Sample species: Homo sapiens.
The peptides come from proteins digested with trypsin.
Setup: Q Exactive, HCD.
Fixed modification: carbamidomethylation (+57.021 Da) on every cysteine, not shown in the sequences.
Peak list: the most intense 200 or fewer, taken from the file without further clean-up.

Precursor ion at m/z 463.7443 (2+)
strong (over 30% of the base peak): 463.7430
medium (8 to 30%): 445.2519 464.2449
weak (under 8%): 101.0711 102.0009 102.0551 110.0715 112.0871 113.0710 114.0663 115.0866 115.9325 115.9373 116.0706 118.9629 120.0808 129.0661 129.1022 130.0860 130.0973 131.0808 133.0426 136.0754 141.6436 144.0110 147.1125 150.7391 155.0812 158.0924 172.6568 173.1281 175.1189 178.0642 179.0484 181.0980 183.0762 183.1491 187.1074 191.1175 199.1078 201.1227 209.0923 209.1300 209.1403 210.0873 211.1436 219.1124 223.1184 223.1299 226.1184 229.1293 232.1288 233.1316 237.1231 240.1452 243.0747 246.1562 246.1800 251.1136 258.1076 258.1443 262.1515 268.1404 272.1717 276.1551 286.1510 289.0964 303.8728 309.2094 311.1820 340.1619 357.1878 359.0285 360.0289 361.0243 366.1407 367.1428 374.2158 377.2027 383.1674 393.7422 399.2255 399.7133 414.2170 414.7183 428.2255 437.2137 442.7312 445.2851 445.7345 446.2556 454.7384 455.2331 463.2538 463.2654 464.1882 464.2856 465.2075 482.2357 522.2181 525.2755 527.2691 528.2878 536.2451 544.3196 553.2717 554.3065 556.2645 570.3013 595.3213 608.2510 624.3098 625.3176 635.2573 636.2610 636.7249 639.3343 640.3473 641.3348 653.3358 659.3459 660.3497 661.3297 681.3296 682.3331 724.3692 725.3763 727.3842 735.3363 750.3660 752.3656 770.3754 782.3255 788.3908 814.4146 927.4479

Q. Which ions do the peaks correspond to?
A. y1 +R 175.1189, y2 +A 246.1562, y3 +Q 374.2158, y4 +A 445.2519, y4^2 223.1299, y5 +V 544.3196, y6 +D 659.3459, b2 +(pyro)-QR 268.1404, b3 +D 383.1674, b4 +V 482.2357, b5 +A 553.2717, b6 +Q 681.3296, b7 +A 752.3656, y1-NH3 158.0924, y2-NH3 229.1293, y3-NH3 357.1878, y4-NH3 428.2255, y6-H2O 641.3348, y7-H2O^2 399.2255, y7-NH3^2 399.7133, b2-NH3 251.1136, b3-NH3 366.1407, b5-NH3 536.2451, b7-NH3 735.3363, a2 240.1452, a5 525.2755, a6 653.3358, a7 724.3692, p-H2O^2 454.7384, p-NH3^2 455.2331, p^2 463.7430, immonium Q 101.0711, immonium R-NH3 112.0871, b3-NH3 M+1 367.1428, y4 M+1 446.2556, p^2 M+1 464.2449, y6 M+1 660.3497, b6 M+1 682.3331, a7 M+1 725.3763

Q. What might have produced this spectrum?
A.
1) (pyro)-QRDVAQAR [near certain, 99%]

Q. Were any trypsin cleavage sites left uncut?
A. The sequence shows 1: after R2.

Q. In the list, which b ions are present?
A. b2, b3, b4, b5, b6 and b7.

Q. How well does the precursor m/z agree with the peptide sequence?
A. The computed m/z is 463.7438; the error is therefore +1.2 ppm.

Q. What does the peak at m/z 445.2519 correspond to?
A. m/z 445.2519 is assigned as y4, that is, the last 4 residues (AQAR), charge 1+.